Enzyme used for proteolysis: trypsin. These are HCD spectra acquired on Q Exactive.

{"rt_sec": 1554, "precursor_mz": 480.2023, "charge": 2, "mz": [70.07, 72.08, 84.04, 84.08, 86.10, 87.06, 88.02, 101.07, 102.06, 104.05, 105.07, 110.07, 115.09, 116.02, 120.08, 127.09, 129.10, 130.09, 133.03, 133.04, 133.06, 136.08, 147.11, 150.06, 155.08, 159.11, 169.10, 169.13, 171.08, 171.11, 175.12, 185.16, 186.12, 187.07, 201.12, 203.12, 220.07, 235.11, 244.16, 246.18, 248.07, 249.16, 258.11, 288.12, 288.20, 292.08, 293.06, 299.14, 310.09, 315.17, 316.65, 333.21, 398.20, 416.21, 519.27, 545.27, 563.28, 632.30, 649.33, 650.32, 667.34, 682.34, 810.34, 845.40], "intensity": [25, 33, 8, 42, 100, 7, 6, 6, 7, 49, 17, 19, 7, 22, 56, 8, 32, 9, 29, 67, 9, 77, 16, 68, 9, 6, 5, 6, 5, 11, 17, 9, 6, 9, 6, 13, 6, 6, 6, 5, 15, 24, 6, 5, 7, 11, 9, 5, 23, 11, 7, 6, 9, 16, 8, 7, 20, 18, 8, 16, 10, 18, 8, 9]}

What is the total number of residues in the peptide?
Number of residues: 8.

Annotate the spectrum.
150.06: y_1, 310.09: y_2, 186.12: b_2, 315.17: b_3, 416.21: b_4, 563.28: b_5, 650.32: b_6, 810.34: b_7, 292.08: y_2-H2O, 169.10: b_2-NH3, 398.20: b_4-H2O, 545.27: b_5-H2O, 632.30: b_6-H2O, 316.65: b_6-H2O 2+, 288.12: internal GET, 84.04: imm E-H2O, 84.08: imm K-NH3, 102.06: imm E, 104.05: imm M, 120.08: imm F, 133.04: imm C(cam)

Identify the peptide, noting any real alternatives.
{"KGETFSC[+57.0215]M": "99%"}

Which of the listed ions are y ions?
y1 and y2.